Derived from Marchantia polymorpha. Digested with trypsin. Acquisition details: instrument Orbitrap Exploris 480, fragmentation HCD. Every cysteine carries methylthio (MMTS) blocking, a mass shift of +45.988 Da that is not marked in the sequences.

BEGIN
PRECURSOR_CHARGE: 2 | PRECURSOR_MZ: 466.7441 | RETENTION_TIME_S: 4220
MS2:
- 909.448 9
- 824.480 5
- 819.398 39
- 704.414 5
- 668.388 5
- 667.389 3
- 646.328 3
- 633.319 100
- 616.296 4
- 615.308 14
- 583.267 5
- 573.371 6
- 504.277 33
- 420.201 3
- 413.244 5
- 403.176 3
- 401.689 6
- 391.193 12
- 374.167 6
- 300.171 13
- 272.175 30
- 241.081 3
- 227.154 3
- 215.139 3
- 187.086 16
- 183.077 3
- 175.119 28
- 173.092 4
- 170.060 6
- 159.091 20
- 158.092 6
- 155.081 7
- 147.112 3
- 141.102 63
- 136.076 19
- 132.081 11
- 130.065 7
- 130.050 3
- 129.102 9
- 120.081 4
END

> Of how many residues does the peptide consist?
It contains 7 residues.

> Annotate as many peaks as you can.
y1-NH3 = 158.09; imm(W) = 159.09; y1 = 175.12; a2 = 272.18; b2 = 300.17; y3-NH3 = 374.17; y3 = 391.19; y6-NH3++ = 401.69; y4 = 504.28; y5-H2O = 615.31; y5-NH3 = 616.30; y5 = 633.32; y6 = 819.40

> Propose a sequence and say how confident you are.
LWELSER [confident, 99%]

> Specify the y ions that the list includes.
y1, y3, y4, y5 and y6.

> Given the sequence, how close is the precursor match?
Using the theoretical m/z of 466.7454, one obtains an error of -2.9 ppm.

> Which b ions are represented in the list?
b2.